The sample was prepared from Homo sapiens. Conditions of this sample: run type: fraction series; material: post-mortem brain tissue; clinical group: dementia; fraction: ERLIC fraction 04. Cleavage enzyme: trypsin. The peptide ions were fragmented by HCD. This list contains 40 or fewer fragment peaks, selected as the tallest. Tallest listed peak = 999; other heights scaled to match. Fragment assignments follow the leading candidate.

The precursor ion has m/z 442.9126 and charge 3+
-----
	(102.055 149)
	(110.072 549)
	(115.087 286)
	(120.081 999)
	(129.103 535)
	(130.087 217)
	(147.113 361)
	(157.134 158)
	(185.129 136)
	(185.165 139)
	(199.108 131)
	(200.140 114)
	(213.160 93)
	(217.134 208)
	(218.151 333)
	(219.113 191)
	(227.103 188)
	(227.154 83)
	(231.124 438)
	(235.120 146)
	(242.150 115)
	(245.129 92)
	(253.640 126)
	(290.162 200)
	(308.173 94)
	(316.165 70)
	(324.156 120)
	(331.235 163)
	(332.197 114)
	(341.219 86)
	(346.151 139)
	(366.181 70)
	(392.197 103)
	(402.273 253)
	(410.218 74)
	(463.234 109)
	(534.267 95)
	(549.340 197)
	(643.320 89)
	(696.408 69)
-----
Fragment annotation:
147.11 y1 +K
218.15 y2 +A
331.24 y3 +L
402.27 y4 +A
549.34 y5 +F
696.41 y6 +F
308.17 b2 +(+42.01)-KH
534.27 b4 +PE
316.17 b5 2+ +P
463.23 b7 2+ +FF
129.10 y1-H2O
130.09 y1-NH3
200.14 y2-H2O
290.16 b2-H2O
157.13 int. AL-CO
185.13 int. AL
199.11 int. PE-CO
217.13 int. PF-CO
219.11 int. FA
227.10 int. PE
235.12 int. HP
245.13 int. PF
324.16 int. PEP
332.20 int. FAL
366.18 int. FFA
392.20 int. PFF
102.06 immonium E
110.07 immonium H
120.08 immonium F
Likeliest peptide: (+42.01)-KHPEPFFALAK - 0.99
Elemental formula: C65H95N15O15
Calculated mass: 1325.7132 Da
Share of listed intensity explained: 79%
Backbone bonds with an ion: 8 of 10
Protein's organism: Homo sapiens
Observed mass: 1325.716 Da